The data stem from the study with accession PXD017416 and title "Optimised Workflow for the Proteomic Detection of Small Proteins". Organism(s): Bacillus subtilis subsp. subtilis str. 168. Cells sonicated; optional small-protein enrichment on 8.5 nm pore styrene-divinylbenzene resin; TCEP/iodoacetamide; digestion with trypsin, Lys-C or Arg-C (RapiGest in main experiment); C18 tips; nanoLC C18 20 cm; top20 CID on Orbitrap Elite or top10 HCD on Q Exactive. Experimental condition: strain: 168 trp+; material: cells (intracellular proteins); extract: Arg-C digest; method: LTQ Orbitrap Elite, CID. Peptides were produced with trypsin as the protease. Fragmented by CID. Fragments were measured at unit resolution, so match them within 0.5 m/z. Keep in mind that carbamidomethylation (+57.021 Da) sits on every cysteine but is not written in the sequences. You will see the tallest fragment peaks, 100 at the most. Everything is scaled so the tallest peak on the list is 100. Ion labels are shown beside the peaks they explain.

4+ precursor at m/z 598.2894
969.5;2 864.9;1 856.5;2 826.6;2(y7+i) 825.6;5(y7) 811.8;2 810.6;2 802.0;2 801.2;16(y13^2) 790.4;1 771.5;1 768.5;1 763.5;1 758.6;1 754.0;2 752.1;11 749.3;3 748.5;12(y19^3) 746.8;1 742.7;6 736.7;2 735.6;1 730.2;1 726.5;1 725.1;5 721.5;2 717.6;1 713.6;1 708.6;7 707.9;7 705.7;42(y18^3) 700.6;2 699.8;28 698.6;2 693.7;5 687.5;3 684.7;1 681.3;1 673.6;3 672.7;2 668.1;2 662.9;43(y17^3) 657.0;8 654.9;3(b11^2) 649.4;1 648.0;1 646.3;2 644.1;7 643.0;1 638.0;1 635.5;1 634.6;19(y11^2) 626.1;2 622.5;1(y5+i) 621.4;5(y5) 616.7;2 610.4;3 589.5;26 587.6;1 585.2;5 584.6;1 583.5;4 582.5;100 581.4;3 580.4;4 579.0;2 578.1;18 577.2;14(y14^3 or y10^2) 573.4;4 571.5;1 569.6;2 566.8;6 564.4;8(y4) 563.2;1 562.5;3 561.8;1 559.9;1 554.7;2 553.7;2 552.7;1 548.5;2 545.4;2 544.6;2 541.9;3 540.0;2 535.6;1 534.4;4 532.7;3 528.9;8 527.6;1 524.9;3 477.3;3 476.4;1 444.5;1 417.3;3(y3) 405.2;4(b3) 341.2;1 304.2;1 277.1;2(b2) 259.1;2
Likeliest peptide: M(ox)EQGTVKWFNAEKGFGFIER (very strong, 99%)
Formula: C109H160N28O31S | Explained intensity: 32% | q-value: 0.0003 | Neutral mass: 2389.128 Da | Order taken from the database: G4-K7, W8-F9, N10-A11, E12-K13, G14-F15, I18-R20